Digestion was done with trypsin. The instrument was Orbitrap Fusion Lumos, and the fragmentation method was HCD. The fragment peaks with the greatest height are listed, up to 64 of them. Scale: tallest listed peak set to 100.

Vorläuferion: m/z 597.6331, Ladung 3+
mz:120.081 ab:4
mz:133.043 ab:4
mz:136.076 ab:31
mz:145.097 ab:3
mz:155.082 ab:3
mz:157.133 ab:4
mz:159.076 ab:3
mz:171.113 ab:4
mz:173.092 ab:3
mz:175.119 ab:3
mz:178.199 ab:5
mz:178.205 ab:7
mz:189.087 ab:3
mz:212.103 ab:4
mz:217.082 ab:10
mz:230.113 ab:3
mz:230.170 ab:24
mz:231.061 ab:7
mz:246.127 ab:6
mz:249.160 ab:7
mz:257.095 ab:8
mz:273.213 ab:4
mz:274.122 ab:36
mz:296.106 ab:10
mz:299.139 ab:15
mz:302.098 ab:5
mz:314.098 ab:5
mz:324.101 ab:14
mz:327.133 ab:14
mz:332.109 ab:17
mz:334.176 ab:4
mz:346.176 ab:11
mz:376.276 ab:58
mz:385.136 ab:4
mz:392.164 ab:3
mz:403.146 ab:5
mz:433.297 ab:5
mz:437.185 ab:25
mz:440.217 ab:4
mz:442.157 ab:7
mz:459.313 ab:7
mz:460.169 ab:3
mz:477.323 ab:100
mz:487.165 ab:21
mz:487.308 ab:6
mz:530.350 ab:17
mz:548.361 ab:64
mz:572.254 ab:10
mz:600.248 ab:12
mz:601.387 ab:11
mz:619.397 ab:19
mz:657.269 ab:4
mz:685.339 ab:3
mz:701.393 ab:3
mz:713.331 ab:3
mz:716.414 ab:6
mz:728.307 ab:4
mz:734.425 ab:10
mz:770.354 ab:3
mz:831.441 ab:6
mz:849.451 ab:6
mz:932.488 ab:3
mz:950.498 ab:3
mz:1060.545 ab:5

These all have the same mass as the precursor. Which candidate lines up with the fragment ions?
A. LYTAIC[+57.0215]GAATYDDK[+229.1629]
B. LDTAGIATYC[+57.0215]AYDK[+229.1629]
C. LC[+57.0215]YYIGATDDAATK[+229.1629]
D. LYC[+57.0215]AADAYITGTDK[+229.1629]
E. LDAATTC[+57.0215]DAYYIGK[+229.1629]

C (LC[+57.0215]YYIGATDDAATK[+229.1629]).

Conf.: 99%
Fragment annotation:
m/z 376.276: y(1)
m/z 477.323: y(2)
m/z 548.361: y(3)
m/z 619.397: y(4)
m/z 734.425: y(5)
m/z 849.451: y(6)
m/z 950.498: y(7)
m/z 274.122: b(2)
m/z 437.185: b(3)
m/z 600.248: b(4)
m/z 713.331: b(5)
m/z 770.354: b(6)
m/z 459.313: y(2)-H2O
m/z 530.350: y(3)-H2O
m/z 601.387: y(4)-H2O
m/z 716.414: y(5)-H2O
m/z 831.441: y(6)-H2O
m/z 932.488: y(7)-H2O
m/z 1060.545: y(9)-H2O
m/z 246.127: a(2)
m/z 572.254: a(4)
m/z 685.339: a(5)
m/z 145.097: int AT-CO
m/z 155.082: int AT-H2O
m/z 171.113: int IG
m/z 173.092: int AT
m/z 189.087: int TD-CO
m/z 212.103: int GAT-H2O
m/z 217.082: int TD
m/z 230.113: int GAT
m/z 231.061: int DD
m/z 296.106: int C[+57.0215]Y-CO
m/z 299.139: int YY-CO
m/z 302.098: int DDA
m/z 314.098: int TDD-H2O
m/z 324.101: int C[+57.0215]Y
m/z 327.133: int YY
m/z 332.109: int TDD
m/z 334.176: int YIG
m/z 403.146: int ATDD
m/z 440.217: int YYI
m/z 487.165: int C[+57.0215]YY
m/z 133.043: C(cam) immonium
m/z 136.076: Y immonium
m/z 230.170: whole tag